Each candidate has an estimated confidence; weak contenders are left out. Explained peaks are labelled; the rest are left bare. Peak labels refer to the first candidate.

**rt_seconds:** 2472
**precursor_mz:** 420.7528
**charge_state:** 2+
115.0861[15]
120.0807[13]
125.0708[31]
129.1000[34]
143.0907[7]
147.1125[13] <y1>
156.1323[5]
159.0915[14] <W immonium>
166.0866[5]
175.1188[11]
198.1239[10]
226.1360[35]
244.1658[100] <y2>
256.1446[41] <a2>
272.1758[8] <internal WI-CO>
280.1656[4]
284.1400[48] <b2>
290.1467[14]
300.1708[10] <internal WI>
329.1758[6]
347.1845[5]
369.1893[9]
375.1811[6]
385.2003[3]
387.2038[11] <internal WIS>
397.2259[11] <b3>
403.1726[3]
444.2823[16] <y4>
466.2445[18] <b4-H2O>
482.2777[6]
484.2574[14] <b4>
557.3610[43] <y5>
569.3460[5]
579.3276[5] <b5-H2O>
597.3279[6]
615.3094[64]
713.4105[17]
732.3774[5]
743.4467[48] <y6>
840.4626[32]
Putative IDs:
  PWISLPK (high)
Modifications: none
Chemical formula: C42H65N9O9
Calculated monoisotopic mass: 839.4905 Da
Bond coverage: 6 of 6
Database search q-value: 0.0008
Order not shown by the fragments: none

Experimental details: The protein sample was treated with trypsin for digestion.